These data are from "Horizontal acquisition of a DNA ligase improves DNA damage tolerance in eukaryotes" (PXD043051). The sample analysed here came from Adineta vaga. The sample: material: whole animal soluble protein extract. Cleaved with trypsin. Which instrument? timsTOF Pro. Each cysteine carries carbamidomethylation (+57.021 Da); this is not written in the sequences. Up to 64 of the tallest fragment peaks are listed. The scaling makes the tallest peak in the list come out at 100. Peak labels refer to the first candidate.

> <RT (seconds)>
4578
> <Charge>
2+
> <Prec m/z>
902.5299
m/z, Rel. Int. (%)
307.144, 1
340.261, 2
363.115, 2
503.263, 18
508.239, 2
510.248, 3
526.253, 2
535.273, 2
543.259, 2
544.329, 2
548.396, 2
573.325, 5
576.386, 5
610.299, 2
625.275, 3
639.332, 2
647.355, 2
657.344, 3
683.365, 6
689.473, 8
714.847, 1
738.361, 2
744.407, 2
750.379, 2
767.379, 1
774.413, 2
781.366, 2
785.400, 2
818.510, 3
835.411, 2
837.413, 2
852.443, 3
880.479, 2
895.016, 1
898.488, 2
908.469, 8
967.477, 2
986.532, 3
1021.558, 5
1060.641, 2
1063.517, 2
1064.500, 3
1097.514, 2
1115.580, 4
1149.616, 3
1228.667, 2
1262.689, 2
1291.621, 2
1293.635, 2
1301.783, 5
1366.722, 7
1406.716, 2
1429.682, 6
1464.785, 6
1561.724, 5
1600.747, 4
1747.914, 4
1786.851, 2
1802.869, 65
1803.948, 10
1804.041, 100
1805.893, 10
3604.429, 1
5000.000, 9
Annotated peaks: 307.144 [y2], 503.263 [y4], 744.407 [y6], 986.532 [y8], 1115.580 [y9], 1228.667 [y10], 683.365 [y11++], 1464.785 [y12], 340.261 [b3], 576.386 [b5], 689.473 [b6], 818.510 [b7], 1060.641 [b9], 1301.783 [b11], 548.396 [a5], 1804.041 [p]
Ranked matches:
- LLLVHIELEQIPVCK, 99%
Modified residues: only the fixed ones
Chemical formula: C83H142N20O22S
Calculated mass: 1803.0328 Da
Matched intensity: 45%
Backbone bonds with an ion: 8 of 14
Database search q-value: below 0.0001
Observed mass: 1803.045 Da
Likely co-fragmented peptide: AAVMHDILDMMPESIK (2+, m/z 900.94): 510.248 [b5], 573.325 [y5], 625.275 [b6], 738.361 [b7], 835.411 [y7], 1063.517 [y9], 1097.514 [b10], 1291.621 [y11]